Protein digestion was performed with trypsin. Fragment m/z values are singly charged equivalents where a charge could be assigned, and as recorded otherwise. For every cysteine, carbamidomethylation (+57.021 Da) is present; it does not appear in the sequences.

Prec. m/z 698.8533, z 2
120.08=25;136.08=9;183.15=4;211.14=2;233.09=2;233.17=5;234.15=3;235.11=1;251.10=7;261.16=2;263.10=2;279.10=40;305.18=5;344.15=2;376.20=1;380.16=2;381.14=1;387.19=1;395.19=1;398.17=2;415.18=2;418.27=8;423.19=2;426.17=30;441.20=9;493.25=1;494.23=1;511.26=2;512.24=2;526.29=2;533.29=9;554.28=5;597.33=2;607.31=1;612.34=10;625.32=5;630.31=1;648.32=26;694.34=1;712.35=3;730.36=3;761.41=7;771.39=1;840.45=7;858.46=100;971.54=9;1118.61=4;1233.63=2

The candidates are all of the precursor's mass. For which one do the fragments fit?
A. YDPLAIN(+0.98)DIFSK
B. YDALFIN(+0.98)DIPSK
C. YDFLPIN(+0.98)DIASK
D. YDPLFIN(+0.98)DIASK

Chosen: C (YDFLPIN(+0.98)DIASK).

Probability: 99%
Annotated peaks:
mz,ion
234.15,y2
305.18,y3
418.27,y4
533.29,y5
648.32,y6
761.41,y7
858.46,y8
971.54,y9
1118.61,y10
1233.63,y11
279.10,b2
426.17,b3
630.31,y6-18
840.45,y8-18
251.10,a2
398.17,a3
183.15,int. LP-28
211.14,int. LP
233.17,int. FL-28
235.11,int. DF-28
261.16,int. FL
263.10,int. DF
344.15,int. IN(+0.98)D
387.19,int. DIAS
415.18,int. N(+0.98)DIA
441.20,int. PIN(+0.98)D
554.28,int. PIN(+0.98)DI
625.32,int. PIN(+0.98)DIA
120.08,F immonium
136.08,Y immonium